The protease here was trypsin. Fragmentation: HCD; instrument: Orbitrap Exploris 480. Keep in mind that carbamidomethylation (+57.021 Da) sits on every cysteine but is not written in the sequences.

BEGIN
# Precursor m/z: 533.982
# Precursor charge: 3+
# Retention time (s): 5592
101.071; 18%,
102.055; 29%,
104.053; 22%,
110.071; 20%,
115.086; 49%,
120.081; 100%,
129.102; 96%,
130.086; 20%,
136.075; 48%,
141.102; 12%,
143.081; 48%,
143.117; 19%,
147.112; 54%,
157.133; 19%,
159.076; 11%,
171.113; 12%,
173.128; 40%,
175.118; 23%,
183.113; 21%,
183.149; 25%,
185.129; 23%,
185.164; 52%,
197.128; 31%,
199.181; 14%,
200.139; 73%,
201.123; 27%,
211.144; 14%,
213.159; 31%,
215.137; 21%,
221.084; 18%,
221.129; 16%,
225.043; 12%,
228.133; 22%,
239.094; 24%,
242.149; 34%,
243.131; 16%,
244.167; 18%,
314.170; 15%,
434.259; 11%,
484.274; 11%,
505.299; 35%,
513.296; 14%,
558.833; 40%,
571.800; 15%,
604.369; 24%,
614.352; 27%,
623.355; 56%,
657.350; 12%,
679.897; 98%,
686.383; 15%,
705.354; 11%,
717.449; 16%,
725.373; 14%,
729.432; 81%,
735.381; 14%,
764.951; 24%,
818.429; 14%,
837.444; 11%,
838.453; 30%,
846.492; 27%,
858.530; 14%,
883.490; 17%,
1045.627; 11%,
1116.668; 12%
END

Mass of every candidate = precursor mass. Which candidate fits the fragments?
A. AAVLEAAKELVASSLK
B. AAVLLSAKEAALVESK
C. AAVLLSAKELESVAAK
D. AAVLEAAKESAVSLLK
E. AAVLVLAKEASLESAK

It is A, AAVLEAAKELVASSLK.

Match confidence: 0.99
Fragment matches: y1 +K = 147.112; y4 +SSL = 434.259; y5 +A = 505.299; y6 +V = 604.369; y7 +L = 717.449; y8 +E = 846.492; y10 +AK = 1045.627; y11 +A = 1116.668; y11^2 = 558.833; y12^2 +E = 623.355; y13^2 +L = 679.897; y14^2 +V = 729.432; y15^2 +A = 764.951; b2 +AA = 143.081; b3 +V = 242.149; b5 +LE = 484.274; b9 = 883.490; y1-H2O = 129.102; y1-NH3 = 130.086; y12-H2O^2 = 614.352; a2 = 115.086; int(LEA) = 314.170; imm(E) = 102.055